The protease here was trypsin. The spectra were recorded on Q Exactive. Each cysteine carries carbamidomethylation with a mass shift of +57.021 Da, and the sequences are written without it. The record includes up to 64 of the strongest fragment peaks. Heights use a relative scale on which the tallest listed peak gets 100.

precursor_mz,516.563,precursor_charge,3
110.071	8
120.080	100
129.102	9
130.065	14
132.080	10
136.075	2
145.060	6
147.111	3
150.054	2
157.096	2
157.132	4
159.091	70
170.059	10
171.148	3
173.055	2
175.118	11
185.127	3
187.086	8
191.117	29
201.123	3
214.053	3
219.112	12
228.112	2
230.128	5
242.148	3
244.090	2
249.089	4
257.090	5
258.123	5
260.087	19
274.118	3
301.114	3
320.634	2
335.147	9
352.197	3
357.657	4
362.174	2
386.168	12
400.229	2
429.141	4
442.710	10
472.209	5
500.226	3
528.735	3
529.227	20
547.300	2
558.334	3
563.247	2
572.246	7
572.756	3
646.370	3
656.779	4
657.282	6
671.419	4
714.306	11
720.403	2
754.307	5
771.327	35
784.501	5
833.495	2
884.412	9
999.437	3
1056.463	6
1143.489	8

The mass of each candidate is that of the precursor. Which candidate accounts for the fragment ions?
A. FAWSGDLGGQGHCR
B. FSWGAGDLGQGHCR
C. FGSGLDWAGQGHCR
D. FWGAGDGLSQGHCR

A. Matched b and y ion counts: 18 for A, 9 for B, 7 for C and 5 for D.

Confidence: secure, 99%
Fragment assignments: 110.071 imm. H, 120.080 imm. F, 145.060 int(SG), 159.091 imm. W, 173.055 int(GD), 175.118 y1, 191.117 a2, 219.112 b2, 230.128 int(AW-CO), 258.123 int(AW), 260.087 int(SGD), 274.118 int(WS), 320.634 y5-NH3^2, 335.147 y2, 357.657 y6^2, 386.168 y7^2, 442.710 y8^2, 472.209 y3, 500.226 y9^2, 528.735 y10^2, 529.227 y4, 563.247 y11-H2O^2, 572.246 y11^2, 656.779 y12-NH3^2, 657.282 y5, 714.306 y6, 754.307 y7-NH3, 771.327 y7, 884.412 y8, 999.437 y9, 1056.463 y10, 1143.489 y11